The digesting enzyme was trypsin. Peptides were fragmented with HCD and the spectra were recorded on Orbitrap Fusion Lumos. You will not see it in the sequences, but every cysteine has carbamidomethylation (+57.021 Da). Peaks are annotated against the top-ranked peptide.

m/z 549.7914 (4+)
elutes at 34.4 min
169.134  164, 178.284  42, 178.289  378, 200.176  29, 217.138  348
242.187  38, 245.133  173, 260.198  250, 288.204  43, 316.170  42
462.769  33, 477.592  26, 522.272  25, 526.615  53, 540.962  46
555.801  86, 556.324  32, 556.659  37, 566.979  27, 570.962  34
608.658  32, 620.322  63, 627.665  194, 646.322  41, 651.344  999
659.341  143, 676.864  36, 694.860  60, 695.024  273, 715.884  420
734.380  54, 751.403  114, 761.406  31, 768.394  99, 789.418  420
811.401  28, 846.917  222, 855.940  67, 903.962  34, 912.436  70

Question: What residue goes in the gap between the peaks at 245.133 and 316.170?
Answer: They sit 71.037 apart, and that matches alanine (A) (residue mass 71.037).

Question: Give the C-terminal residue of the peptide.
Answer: K, that is, lysine.

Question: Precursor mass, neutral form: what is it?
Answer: Mass (neutral) 2195.136 Da, computed as (m/z − 1.00728) × 4.

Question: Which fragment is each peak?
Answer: 217.138 a2; 242.187 y2-18; 245.133 b2; 260.198 y2; 316.170 b3; 462.769 y8^2; 555.801 y10^2; 570.962 y15^3; 608.658 y16^3; 620.322 y11^2; 627.665 y17^3; 646.322 b18^3; 651.344 y18^3; 676.864 y12^2; 695.024 y19^3; 734.380 y13^2; 789.418 y14-18^2; 855.940 y15^2; 903.962 y16-17^2

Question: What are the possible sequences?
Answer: IMAGIDKDIEGEARPQPDIK [99%]

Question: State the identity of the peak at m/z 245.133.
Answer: For m/z 245.133, the assignment is b2: the first 2 residues (IM), charge 1+.